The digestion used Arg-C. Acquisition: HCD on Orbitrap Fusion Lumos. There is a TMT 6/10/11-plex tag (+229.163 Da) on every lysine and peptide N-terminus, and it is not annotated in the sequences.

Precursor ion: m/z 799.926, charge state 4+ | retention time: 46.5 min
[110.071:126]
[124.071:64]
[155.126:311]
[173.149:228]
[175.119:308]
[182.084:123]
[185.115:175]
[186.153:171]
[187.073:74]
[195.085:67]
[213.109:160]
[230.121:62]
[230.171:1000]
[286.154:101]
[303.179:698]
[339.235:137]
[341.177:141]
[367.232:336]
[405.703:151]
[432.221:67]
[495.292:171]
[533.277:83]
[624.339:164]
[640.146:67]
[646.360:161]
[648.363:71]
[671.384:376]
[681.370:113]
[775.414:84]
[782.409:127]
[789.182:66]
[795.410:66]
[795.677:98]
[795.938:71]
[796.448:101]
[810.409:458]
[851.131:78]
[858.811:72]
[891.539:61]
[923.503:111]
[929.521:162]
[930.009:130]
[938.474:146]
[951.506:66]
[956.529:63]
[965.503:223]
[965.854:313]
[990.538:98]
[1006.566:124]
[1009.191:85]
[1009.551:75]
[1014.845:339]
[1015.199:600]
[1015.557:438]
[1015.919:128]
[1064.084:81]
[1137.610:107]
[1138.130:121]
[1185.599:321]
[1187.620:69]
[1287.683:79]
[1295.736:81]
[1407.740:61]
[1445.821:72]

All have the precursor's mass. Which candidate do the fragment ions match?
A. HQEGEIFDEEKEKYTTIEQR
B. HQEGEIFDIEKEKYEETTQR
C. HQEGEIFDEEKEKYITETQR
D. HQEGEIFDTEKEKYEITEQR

HQEGEIFDTEKEKYEITEQR (D).

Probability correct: 99%
Peak assignments: y1 +R at 175.12; y2 +Q at 303.18; y3 +E at 432.22; y4 +T at 533.28; y5 +I at 646.36; y6 +E at 775.41; y7 +Y at 938.47; y8 +K at 1295.74; y8 2+ at 648.36; y12 2+ at 1006.57; y12 3+ at 671.38; y13 2+ +D at 1064.08; y14 2+ +F at 1137.61; y15 3+ +I at 796.45; b1 +H at 367.23; b2 +Q at 495.29; b3 +E at 624.34; b4 +G at 681.37; b4 2+ at 341.18; b5 +E at 810.41; b5 2+ at 405.70; b6 +I at 923.50; b8 +FD at 1185.60; b12 2+ at 951.51; b15 3+ +KYE at 851.13; b18 3+ +ITE at 965.50; y2-NH3 at 286.15; y9-NH3 at 1407.74; a1 at 339.24; a5 at 782.41; p-H2O 4+ at 795.41; p-NH3 4+ at 795.68; internal EG at 187.07; imm. H at 110.07; cleaved tag at 230.17